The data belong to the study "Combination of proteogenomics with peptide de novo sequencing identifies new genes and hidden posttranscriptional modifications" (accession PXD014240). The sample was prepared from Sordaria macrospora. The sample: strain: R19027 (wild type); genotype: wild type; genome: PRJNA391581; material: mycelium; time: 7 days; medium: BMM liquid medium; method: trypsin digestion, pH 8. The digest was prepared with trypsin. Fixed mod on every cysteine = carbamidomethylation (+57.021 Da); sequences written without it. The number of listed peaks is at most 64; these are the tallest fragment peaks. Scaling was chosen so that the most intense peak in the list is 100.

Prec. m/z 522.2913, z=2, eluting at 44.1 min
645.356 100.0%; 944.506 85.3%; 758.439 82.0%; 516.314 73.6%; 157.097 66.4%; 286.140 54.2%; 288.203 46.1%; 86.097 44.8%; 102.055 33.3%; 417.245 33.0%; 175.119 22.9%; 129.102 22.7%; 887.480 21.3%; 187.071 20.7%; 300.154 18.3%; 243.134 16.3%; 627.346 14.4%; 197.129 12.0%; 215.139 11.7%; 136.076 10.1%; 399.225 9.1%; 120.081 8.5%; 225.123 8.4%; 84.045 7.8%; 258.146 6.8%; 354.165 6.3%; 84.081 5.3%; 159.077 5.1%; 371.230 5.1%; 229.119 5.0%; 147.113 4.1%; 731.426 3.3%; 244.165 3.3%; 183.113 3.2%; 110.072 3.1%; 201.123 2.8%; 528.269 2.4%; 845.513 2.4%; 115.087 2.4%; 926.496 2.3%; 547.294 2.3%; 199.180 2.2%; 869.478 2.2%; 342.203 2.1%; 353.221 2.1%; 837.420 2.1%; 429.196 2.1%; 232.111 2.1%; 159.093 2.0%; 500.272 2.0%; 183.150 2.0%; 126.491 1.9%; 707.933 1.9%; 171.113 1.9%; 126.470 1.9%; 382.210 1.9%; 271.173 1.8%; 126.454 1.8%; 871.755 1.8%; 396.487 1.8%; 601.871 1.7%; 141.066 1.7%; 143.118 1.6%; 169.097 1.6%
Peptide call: VGELEVELR
How sure: confident, 99%
Other contenders: nothing close
Mods: none; Formula: C45H78N12O16; Precursor error: +2.1 ppm; Bond coverage: 8 of 8; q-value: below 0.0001; Protein match: Nucleoprotein TPR/MLP1 domain-containing protein (SMACR_00642, A0A8S8ZY40); Organism: Sordaria macrospora
Peak annotations: 175.119 y1; 288.203 y2; 417.245 y3; 516.314 y4; 645.356 y5; 758.439 y6; 887.480 y7; 944.506 y8; 157.097 b2; 286.140 b3; 399.225 b4; 528.269 b5; 271.173 y2-NH3; 926.496 y8-H2O; 129.102 a2; 258.146 a3; 371.230 a4; 500.272 a5; 159.077 int(GE-CO); 187.071 int(GE); 201.123 int(EV-CO); 215.139 int(EL-CO); 225.123 int(EL-H2O); 229.119 int(EV); 243.134 int(EL); 300.154 int(GEL); 342.203 int(LEV); 429.196 int(GELE); 84.045 Imm-E-H2O; 86.097 Imm-L/I; 102.055 Imm-E